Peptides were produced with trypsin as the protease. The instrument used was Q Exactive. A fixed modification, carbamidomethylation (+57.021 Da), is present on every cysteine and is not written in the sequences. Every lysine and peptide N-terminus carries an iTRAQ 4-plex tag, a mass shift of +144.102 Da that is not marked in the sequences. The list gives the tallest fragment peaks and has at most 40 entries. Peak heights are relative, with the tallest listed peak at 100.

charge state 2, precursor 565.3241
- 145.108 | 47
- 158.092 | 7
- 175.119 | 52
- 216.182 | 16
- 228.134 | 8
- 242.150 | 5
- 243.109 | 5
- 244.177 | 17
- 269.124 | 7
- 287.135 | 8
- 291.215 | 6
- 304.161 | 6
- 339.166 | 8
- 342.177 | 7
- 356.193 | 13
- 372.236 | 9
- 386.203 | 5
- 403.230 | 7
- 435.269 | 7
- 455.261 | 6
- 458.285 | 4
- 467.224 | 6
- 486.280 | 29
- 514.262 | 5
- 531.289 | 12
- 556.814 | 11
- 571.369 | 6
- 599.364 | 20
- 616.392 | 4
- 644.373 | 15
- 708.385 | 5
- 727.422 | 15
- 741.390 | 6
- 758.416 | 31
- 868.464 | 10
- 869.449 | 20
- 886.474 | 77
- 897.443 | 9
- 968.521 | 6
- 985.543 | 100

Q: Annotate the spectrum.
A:
m/z 175.12: y_1 +R
m/z 304.16: y_2 +E
m/z 403.23: y_3 +V
m/z 531.29: y_4 +Q
m/z 644.37: y_5 +L
m/z 758.42: y_6 +N
m/z 886.47: y_7 +Q
m/z 244.18: b_1 +V
m/z 372.24: b_2 +Q
m/z 486.28: b_3 +N
m/z 599.36: b_4 +L
m/z 727.42: b_5 +Q
m/z 158.09: y_1-NH3
m/z 287.14: y_2-NH3
m/z 386.20: y_3-NH3
m/z 514.26: y_4-NH3
m/z 741.39: y_6-NH3
m/z 868.46: y_7-H2O
m/z 869.45: y_7-NH3
m/z 216.18: a_1
m/z 458.29: a_3
m/z 571.37: a_4
m/z 556.81: precursor-NH3(2+)
m/z 228.13: int. NL
m/z 242.15: int. LQ
m/z 243.11: int. QN
m/z 356.19: int. QNL
m/z 455.26: int. NLQV
m/z 145.11: whole tag

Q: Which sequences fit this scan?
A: VQNLQVER (almost certain, 99%)

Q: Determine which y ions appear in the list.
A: y1, y2, y3, y4, y5, y6 and y7.

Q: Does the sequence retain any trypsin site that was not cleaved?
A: No site was missed.

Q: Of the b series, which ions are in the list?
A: b1, b2, b3, b4 and b5.

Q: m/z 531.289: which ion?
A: mz=531.289; ion=y_4; description=the last 4 residues (QVER), charge 1+